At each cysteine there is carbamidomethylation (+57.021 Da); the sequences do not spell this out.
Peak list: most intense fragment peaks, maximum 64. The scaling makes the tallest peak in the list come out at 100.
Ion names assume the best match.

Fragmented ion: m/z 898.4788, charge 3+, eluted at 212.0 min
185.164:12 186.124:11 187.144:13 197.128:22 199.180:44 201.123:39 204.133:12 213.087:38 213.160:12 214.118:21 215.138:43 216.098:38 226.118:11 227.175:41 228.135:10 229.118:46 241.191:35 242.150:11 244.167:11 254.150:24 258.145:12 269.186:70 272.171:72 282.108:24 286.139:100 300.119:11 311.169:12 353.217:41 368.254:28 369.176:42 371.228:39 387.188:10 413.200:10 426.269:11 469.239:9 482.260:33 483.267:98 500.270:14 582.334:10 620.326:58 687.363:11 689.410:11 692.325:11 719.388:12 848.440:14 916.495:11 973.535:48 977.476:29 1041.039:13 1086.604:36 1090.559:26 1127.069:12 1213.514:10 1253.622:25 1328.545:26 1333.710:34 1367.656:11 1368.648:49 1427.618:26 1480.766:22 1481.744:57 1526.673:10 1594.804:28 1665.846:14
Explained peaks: 187.144 = internal IT-CO; 197.128 = internal IT-H2O; 199.180 = internal II-CO; 201.123 = a_2; 215.138 = internal IT; 216.098 = internal SQ; 227.175 = internal II; 229.118 = b_2; 258.145 = a_3; 272.171 = y_2; 286.139 = b_3; 387.188 = internal DGIT; 482.260 = b_5-H2O; 483.267 = y_4; 500.270 = b_5; 620.326 = y_5; 719.388 = y_6; 848.440 = y_7; 977.476 = y_8; 1041.039 = y_18++; 1090.559 = y_9; 1253.622 = y_10; 1368.648 = y_11; 1481.744 = y_12; 1594.804 = y_13; 1665.846 = y_14
Putative peptide: IDGITLSQSLAIIN(deam)YLEEVHPNPR (0.98)
Modified residues: deamidation on N14
Chemical formula: C120H193N31O39
Explained intensity: 54%
Bonds covered: 16 of 23
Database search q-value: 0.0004
Taxon: Taeniopygia guttata
Order not shown by the fragments: I1-D2, I4-T5, S7-L10, P21-N22, P23-R24

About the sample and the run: The sample derives from Taeniopygia guttata. The sample: run type: fraction series; extract: RIPA buffer protein extract, SDS-PAGE in-gel tryptic digest. Protease used: trypsin. Setup: Q Exactive, HCD.